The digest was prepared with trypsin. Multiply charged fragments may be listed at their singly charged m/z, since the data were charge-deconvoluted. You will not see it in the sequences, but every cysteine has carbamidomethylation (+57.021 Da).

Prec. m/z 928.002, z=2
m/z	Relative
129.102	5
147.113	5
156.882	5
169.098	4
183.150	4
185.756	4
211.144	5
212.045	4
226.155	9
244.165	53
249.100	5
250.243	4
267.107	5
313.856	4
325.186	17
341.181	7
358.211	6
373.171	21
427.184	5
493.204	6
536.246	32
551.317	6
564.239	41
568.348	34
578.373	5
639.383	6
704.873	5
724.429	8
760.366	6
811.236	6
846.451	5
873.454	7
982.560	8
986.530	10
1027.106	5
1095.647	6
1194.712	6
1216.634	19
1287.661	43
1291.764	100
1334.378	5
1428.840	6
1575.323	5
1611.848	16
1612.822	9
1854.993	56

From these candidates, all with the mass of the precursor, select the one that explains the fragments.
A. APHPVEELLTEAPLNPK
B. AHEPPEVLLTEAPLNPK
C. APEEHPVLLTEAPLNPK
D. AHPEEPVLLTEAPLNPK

C
Compare the matched b and y ions: 14 for A, 14 for B, 19 for C and 16 for D.

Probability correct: 99%
What each peak is: y1+ (147.113), y2+ (244.165), y3+ (358.211), y5+ (568.348), y6+ (639.383), y9+ (982.560), y10+ (1095.647), y11+ (1194.712), y12+ (1291.764), y13+ (1428.840), b2+ (169.098), b4+ (427.184), b5+ (564.239), b7+ (760.366), b8+ (873.454), b9+ (986.530), b11+ (1216.634), b12+ (1287.661), b15+ (1611.848), y1-H2O+ (129.102), y2-H2O+ (226.155), y3-NH3+ (341.181), y5-NH3+ (551.317), b16-NH3++ (846.451), a5+ (536.246), parent+ (1854.993), internal PL-CO (183.150), internal PL (211.144), internal PLN (325.186), internal PEEH (493.204)